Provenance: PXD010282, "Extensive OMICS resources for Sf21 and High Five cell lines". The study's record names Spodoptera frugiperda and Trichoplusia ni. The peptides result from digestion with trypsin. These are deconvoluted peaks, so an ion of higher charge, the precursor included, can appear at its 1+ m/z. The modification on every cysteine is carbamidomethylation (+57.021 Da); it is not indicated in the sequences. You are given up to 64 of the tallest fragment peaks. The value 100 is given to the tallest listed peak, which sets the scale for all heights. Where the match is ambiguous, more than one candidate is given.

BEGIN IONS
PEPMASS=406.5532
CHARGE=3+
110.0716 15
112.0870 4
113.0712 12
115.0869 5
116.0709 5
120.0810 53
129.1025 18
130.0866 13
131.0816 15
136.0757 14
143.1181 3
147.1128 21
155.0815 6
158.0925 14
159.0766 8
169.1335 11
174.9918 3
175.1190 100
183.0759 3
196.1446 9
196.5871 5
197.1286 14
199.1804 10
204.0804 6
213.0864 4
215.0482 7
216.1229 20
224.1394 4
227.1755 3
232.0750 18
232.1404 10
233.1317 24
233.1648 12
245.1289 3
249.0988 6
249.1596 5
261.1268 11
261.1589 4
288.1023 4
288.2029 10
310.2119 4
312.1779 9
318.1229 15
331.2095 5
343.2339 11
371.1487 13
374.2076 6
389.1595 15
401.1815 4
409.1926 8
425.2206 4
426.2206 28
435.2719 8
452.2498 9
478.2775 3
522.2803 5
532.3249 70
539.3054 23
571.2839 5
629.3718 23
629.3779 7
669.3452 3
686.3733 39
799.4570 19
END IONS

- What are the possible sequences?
  GTM(ox)LLFINHR
Estimated confidence: secure, 99%

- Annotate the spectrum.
  110.0716 -> Imm-H, 112.0870 -> Imm-R-17, 120.0810 -> Imm-F, 131.0816 -> a2, 158.0925 -> y1-17, 159.0766 -> b2, 175.1190 -> y1, 199.1804 -> LL-28 internal, 227.1755 -> LL internal, 233.1317 -> M(ox)L-28 internal, 233.1648 -> LF-28 internal, 261.1268 -> M(ox)L internal, 261.1589 -> LF internal, 288.1023 -> b3-18, 312.1779 -> y2, 401.1815 -> b4-18, 409.1926 -> y3-17, 426.2206 -> y3, 539.3054 -> y4, 669.3452 -> y5-17, 686.3733 -> y5, 799.4570 -> y6

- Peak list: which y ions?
  y1, y2, y3, y4, y5 and y6.

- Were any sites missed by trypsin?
  No.

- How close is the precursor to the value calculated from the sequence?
  Expected m/z 406.5535; deviation -0.7 ppm.